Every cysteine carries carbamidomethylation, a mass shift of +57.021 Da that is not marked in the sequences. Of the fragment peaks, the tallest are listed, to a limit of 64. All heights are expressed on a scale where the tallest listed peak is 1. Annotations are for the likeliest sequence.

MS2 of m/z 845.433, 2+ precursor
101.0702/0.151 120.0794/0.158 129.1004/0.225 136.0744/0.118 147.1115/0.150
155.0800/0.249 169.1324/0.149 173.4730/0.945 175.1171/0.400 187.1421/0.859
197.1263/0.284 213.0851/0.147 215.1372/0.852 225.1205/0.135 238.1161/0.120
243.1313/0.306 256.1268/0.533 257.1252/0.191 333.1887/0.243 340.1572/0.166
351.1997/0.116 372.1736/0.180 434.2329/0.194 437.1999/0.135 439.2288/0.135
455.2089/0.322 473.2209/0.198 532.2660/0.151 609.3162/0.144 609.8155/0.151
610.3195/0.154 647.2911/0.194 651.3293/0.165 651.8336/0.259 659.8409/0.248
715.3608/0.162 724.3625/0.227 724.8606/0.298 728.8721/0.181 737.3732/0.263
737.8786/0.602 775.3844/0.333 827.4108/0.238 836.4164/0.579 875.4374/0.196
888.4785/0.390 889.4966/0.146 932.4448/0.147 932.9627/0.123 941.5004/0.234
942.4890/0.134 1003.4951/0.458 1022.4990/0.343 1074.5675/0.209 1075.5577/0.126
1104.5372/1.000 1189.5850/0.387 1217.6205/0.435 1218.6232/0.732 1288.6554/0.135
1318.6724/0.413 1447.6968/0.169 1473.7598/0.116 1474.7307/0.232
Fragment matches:
- y1, 175.1171
- a2, 215.1372
- b2-18, 225.1205
- b2, 243.1313
- b3, 372.1736
- b4-18, 455.2089
- b4, 473.2209
- y4, 532.2660
- y10(2+), 609.3162
- y10(2+) isotope, 609.8155
- y10(2+) 2nd isotope, 610.3195
- y5, 647.2911
- y11-17(2+), 651.3293
- y11-17(2+) isotope, 651.8336
- y11(2+), 659.8409
- y12-18(2+), 715.3608
- y12(2+), 724.3625
- y12(2+) isotope, 724.8606
- y6, 775.3844
- prec-18(2+), 836.4164
- y7, 888.4785
- y8, 1003.4951
- y9, 1104.5372
- y10, 1217.6205
- y11, 1318.6724
- y12, 1447.6968
ID: ELETLTDLKDELDR
Confidence in the match: 0.99
Alternative assignments: -
PTMs: none
Calculated mass: 1688.8469 Da
Explained intensity: 46%
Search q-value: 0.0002
Observed mass: 1688.851 Da

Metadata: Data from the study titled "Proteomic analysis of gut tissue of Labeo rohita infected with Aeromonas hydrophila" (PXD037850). Organism(s): Labeo rohita. The sample: material: intestine tissue; treatment: vehicle (PBS injection); time: 48 hours post infection. enzyme=trypsin. Fragment spectra were generated by HCD and measured on Orbitrap Fusion.